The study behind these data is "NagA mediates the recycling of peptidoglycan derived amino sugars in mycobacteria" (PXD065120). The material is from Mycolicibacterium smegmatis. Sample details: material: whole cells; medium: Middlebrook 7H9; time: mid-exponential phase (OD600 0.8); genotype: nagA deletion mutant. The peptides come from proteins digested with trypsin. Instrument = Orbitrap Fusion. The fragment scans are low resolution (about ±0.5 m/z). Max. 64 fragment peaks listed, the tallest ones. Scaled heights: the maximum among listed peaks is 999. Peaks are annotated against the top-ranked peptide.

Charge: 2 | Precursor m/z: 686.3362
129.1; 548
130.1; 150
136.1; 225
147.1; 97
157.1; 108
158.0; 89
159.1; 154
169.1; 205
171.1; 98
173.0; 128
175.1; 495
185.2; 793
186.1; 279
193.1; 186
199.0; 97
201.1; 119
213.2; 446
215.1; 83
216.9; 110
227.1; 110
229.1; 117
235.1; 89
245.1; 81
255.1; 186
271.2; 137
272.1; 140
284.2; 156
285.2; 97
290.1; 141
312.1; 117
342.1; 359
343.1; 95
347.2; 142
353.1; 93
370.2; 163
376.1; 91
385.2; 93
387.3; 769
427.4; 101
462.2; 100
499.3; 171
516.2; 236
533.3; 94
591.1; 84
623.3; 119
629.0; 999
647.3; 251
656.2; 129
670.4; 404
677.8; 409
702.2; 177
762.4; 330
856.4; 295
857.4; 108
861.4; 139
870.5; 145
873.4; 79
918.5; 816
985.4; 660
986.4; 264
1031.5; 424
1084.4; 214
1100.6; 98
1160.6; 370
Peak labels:
y1 +R 175.1
y3 +VI 387.3
y6 +PAD 670.4
y7 +W 856.4
y9 +DE 1100.6
y10^2+ +R 629.0
b2 +DR 272.1
b4 +DE 516.2
b5 +W 702.2
b7 +PA 870.5
b9 +DV 1084.4
y1-H2O 157.1
y2-NH3 271.2
b2-NH3 255.1
b4-NH3 499.3
y3-NH3 or b3-NH3 370.2
y8 or b8 985.4
parent-H2O^2+ 677.8
W immonium 159.1
y7 M+1 857.4
Rank 1: DRDEWPADVIR, confident
Modified residues: none
Elemental formula: C59H90N18O20
Calculated monoisotopic mass: 1370.6579 Da
Error: -0.0 ppm
Share of listed intensity explained: 41%
Bond coverage: 8 of 10
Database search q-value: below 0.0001
Neutral mass: 1370.658 Da
Residues whose order the peaks leave open: D3-E4, P6-A7